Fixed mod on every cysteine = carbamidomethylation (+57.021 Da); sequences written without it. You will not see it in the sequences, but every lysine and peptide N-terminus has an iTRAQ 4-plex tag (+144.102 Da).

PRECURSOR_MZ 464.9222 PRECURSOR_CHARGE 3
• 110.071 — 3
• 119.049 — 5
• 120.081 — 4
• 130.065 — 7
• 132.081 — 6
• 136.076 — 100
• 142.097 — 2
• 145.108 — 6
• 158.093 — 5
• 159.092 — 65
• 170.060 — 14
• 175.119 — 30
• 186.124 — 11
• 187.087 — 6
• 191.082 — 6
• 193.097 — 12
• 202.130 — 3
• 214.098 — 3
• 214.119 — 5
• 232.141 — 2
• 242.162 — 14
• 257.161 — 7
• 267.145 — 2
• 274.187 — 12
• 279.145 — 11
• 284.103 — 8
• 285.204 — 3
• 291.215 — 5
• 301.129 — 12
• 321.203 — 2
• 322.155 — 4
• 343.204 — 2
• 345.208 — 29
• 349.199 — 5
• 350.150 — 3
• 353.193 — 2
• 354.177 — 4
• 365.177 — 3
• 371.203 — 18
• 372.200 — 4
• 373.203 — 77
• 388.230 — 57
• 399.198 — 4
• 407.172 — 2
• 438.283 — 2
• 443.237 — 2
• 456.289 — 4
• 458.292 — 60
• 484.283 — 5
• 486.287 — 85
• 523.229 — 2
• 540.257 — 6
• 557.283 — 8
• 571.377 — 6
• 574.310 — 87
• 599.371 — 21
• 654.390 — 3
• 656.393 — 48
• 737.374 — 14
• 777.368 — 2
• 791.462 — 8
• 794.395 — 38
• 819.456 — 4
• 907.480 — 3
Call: PMILGYWNVR - 0.99
Modifications: only the fixed ones | Matched intensity: 86% | Bonds covered: 9 of 9 | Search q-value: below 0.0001 | Taxon: Mus musculus | Observed mass: 1391.745 Da
Fragment assignments:
• 110.071 — 3 "unknown"
• 119.049 — 5 "unknown"
• 120.081 — 4 "unknown"
• 130.065 — 7 "unknown"
• 132.081 — 6 "unknown"
• 136.076 — 100 "imm Y"
• 142.097 — 2 "unknown"
• 145.108 — 6 "tag ion"
• 158.093 — 5 "y(1)-NH3"
• 159.092 — 65 "imm W"
• 170.060 — 14 "unknown"
• 175.119 — 30 "y(1)"
• 186.124 — 11 "int(NV-CO)"
• 187.087 — 6 "unknown"
• 191.082 — 6 "unknown"
• 193.097 — 12 "unknown"
• 202.130 — 3 "unknown"
• 214.098 — 3 "unknown"
• 214.119 — 5 "int(NV)"
• 232.141 — 2 "unknown"
• 242.162 — 14 "b(1)"
• 257.161 — 7 "y(2)-NH3"
• 267.145 — 2 "unknown"
• 274.187 — 12 "y(2)"
• 279.145 — 11 "y(4)-NH3++"
• 284.103 — 8 "unknown"
• 285.204 — 3 "unknown"
• 291.215 — 5 "unknown"
• 301.129 — 12 "int(WN)"
• 321.203 — 2 "unknown"
• 322.155 — 4 "int(YW-CO)"
• 343.204 — 2 "unknown"
• 345.208 — 29 "a(2)"
• 349.199 — 5 "unknown"
• 350.150 — 3 "int(YW)"
• 353.193 — 2 "unknown"
• 354.177 — 4 "unknown"
• 365.177 — 3 "unknown"
• 371.203 — 18 "y(3)-NH3"
• 372.200 — 4 "unknown"
• 373.203 — 77 "b(2)"
• 388.230 — 57 "y(3)"
• 399.198 — 4 "unknown"
• 407.172 — 2 "int(GYW)"
• 438.283 — 2 "unknown"
• 443.237 — 2 "unknown"
• 456.289 — 4 "unknown"
• 458.292 — 60 "a(3)"
• 484.283 — 5 "unknown"
• 486.287 — 85 "b(3)"
• 523.229 — 2 "unknown"
• 540.257 — 6 "unknown"
• 557.283 — 8 "y(4)-NH3"
• 571.377 — 6 "a(4)"
• 574.310 — 87 "y(4)"
• 599.371 — 21 "b(4)"
• 654.390 — 3 "unknown"
• 656.393 — 48 "b(5)"
• 737.374 — 14 "y(5)"
• 777.368 — 2 "y(6)-NH3"
• 791.462 — 8 "a(6)"
• 794.395 — 38 "y(6)"
• 819.456 — 4 "b(6)"
• 907.480 — 3 "y(7)"

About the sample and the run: Sample source (organism): Mus musculus. Sample details: material: sperm; itraq mix: Cmtm4 knockout and wild type. Proteins were subjected to digestion with trypsin. These spectra were measured on Q Exactive.